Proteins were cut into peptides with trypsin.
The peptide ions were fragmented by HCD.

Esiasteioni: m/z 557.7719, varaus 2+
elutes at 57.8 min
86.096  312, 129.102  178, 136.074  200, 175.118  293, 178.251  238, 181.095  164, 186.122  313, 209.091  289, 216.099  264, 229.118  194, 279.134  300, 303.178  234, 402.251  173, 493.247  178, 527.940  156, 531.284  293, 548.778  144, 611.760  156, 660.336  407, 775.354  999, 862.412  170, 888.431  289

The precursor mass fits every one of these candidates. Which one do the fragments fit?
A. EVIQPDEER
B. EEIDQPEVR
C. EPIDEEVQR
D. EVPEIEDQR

Option C, EPIDEEVQR. How many b and y ions does each candidate match? 3 for A, 2 for B, 8 for C and 5 for D.

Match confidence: almost certain, 99%
Peak identities: 175.118 [y1 +R], 303.178 [y2 +Q], 402.251 [y3 +V], 531.284 [y4 +E], 660.336 [y5 +E], 775.354 [y6 +D], 888.431 [y7 +I], 493.247 [y8²⁺ +P], 209.091 [b2-H2O], 548.778 [p-H2O²⁺], 229.118 [int ID], 86.096 [imm. L/I]